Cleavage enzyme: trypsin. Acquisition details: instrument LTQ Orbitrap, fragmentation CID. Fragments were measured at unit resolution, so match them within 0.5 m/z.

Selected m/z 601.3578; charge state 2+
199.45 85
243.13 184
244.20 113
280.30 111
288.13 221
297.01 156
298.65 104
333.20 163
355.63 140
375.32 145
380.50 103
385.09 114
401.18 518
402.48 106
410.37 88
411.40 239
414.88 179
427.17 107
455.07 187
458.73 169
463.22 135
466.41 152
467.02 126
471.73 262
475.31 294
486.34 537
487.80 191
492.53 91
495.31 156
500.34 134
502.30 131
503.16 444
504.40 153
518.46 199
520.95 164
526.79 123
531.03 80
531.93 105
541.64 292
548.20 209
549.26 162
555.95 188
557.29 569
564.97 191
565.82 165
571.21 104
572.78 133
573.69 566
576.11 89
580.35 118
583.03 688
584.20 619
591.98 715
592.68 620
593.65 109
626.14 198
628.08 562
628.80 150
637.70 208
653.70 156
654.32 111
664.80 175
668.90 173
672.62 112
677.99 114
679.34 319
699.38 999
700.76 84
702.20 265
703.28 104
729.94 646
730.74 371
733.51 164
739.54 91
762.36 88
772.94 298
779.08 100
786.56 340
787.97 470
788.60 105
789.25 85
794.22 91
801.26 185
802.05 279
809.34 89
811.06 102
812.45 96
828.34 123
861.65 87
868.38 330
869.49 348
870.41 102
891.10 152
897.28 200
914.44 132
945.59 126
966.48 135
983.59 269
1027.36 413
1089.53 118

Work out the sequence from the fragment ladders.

The precursor is at m/z 601.3578, its charge is 2+, and its neutral mass is 1200.701 Da.

Here is the y series, read from the C-terminus and starting from water plus a proton (19.018):
y2 288.13: +269.11 = tentatively L/I + R, order unknown
y3 401.18: +113.05 = L/I
y4 500.34: +99.16 = V
y6 699.38: +199.04 = tentatively A + K/Q, order unknown
y7 812.45: +113.07 = L/I
y8 869.49: +57.04 = G
y9 983.59: +114.10 = N
Taking the last y ion from MH+ leaves 218.12 = tentatively A + F, or A + M(+15.99), or M + S, order unknown

Beginning at a proton (1.007), read the b ions from the N-terminus:
b 333.20: +332.19 = a stretch of undetermined residues
b 503.16: +169.96 = tentatively A + V, or G + L/I, order unknown
b 702.20: +199.04 = tentatively A + K/Q, order unknown
b 801.26: +99.06 = V
b 914.44: +113.18 = L/I
b 1027.36: +112.92 = L/I
Between the last b ion and the whole peptide (MH+ - H2O): 156.34 = R

Result: [gap 218.12]NGL[gap 199.04]VLLR, incomplete where a mass is shown. L is written for L/I.

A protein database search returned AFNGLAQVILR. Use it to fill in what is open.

218.12 Da is AF, whose residues add up to 218.106.
199.04 Da is AQ, whose residues add up to 199.096.
Peptide mass: 1200.698 Da (calculated).

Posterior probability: 0.99
Fragment assignments: 288.13 y(2), 401.18 y(3), 500.34 y(4), 699.38 y(6), 812.45 y(7), 869.49 y(8), 983.59 y(9), 333.20 b(3), 503.16 b(5), 702.20 b(7), 801.26 b(8), 914.44 b(9), 1027.36 b(10), 966.48 y(9)-NH3, 591.98 precursor-H2O++, 703.28 b(7) isotope, 870.41 y(8) isotope